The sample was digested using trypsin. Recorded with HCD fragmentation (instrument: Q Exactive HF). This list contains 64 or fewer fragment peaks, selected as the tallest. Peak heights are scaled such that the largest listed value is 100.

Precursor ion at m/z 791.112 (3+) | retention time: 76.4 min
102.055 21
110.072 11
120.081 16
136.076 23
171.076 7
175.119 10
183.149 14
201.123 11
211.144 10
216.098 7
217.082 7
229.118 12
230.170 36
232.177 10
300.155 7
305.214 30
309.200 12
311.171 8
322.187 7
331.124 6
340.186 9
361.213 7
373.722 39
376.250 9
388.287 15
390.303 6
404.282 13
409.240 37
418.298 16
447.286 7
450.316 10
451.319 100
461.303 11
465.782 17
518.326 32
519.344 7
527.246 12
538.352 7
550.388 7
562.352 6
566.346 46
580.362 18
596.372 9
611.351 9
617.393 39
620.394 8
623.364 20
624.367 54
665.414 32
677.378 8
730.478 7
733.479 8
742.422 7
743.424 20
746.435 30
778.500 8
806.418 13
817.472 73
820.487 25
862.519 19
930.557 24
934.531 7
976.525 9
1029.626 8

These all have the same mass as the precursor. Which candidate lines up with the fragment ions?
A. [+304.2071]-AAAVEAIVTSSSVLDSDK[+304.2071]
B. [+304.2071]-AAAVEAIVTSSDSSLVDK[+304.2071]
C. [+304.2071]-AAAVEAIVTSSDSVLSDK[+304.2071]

B, peptide [+304.2071]-AAAVEAIVTSSDSSLVDK[+304.2071]. The number of matched b and y ions is 10 for A, 12 for B and 10 for C.

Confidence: confident, 99%
Matched peaks:
102.055 imm. E
300.155 AVE internal
305.214 tag ion
376.250 b(1)
447.286 b(2)
451.319 y(1)
518.326 b(3)
566.346 y(2)
617.393 b(4)
665.414 y(3)
746.435 b(5)
778.500 y(4)
817.472 b(6)
930.557 b(7)
1029.626 b(8)